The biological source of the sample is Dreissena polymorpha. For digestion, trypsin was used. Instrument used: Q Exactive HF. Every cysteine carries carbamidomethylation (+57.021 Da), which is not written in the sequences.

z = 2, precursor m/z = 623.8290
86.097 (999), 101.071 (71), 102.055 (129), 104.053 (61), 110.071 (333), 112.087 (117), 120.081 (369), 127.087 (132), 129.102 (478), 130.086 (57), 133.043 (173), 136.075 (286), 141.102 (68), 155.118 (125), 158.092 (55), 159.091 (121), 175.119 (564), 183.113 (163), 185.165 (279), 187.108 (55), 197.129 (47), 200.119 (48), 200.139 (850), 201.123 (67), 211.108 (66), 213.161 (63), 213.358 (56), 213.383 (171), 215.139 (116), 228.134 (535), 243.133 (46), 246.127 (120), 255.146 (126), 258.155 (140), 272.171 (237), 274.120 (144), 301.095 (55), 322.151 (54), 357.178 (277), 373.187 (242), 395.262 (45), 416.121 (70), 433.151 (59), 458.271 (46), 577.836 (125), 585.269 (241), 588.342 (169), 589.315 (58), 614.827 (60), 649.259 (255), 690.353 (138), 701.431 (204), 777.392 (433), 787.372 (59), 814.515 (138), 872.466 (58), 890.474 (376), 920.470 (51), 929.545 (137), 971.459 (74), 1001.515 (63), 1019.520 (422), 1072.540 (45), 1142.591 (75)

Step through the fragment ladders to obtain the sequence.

The uncharged mass of the precursor at m/z 623.8290 (2+) is 1245.643 Da.

Series: y; read from: C-terminus; start: water plus a proton (19.018):
y1 175.119: +156.101 = R
y2 272.171: +97.052 = P
y4 458.271: +186.100 = possibly S + V
y5 589.315: +131.044 = M
y6 690.353: +101.038 = T
y7 777.392: +87.039 = S
y8 890.474: +113.082 = L/I
y9 1019.520: +129.046 = E
Delta mass, final y ion to intact peptide (MH+): 227.13 = possibly A + R, or L/I + N, or Q + V

The b-ion series, read from the N-terminus, with a start of 1.007 (one proton):
b2 228.134: +227.127 = possibly A + R, or L/I + N, or Q + V
b3 357.178: +129.044 = E
b? 1072.540: +715.362 = an unassigned stretch
Last b ion to whole peptide (MH+, less water): 156.10 = R

Partial sequence: [gap 227.127]ELSTM[gap 186.100]PR. Mass does not tell L from I, so L stands for either.

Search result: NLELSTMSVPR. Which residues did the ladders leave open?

NL weighs 227.127, for the gap of 227.127.
SV weighs 186.100, for the gap of 186.100.
Calculated mass 1245.639 Da; observed 1245.643 Da.

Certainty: 99%
Fragment ions: 175.119 y1 | 272.171 y2 | 458.271 y4 | 589.315 y5 | 690.353 y6 | 777.392 y7 | 890.474 y8 | 1019.520 y9 | 228.134 b2 | 357.178 b3 | 1072.540 b10 | 158.092 y1-NH3 | 255.146 y2-NH3 | 872.466 y8-H2O | 1001.515 y9-H2O | 211.108 b2-NH3 | 200.139 a2 | 614.827 parent-H2O^2 | 183.113 internal LS-H2O | 187.108 internal SV | 197.129 internal VP | 201.123 internal LS | 215.139 internal LE-CO | 243.133 internal LE | 86.097 L/I immonium | 102.055 E immonium | 104.053 M immonium | 112.087 R-NH3 immonium